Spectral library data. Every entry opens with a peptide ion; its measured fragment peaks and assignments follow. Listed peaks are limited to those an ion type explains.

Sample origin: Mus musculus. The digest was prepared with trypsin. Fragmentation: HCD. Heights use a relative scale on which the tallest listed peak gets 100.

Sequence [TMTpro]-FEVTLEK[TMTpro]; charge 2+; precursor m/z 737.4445
305.214:40% intact tag
451.320:100% y1
452.283:28% b1
580.363:30% y2
581.326:57% b2
680.395:49% b3
693.448:25% y3
781.442:37% b4
794.496:50% y4
893.564:33% y5
894.523:28% b5
1022.606:26% y6
1023.567:48% b6
Estimated probability: 0.99

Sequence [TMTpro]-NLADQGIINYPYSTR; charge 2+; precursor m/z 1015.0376
175.119:34% y1
419.258:76% b1
504.346:16% a2
532.342:37% b2
603.378:39% b3
606.288:22% y5-NH3
623.314:56% y5
718.406:100% b4
786.376:30% y6
846.465:21% b5
900.422:27% y7
903.485:34% b6
1006.534:30% precursor-NH3^2
1183.608:18% y10
1243.692:19% b9
1244.704:20% b9 13C
1294.652:27% y11-NH3
1295.646:36% y11-NH3 13C
1311.672:78% y11
1426.700:20% y12
1497.738:17% y13
Estimated probability: 0.99

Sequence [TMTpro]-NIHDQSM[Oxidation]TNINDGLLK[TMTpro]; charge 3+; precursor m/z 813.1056
305.215:15% intact tag
392.719:13% b4^2
419.258:13% b1
451.320:100% y1
491.259:15% b6-H2O^2
491.760:16% b6-H2O^2 13C
532.342:22% b2
564.405:57% y2
669.401:19% b3
681.327:30% b9^2
734.512:40% y4
737.872:13% b10^2
784.428:18% b4
912.491:15% b5
963.582:52% y6
Estimated probability: 0.99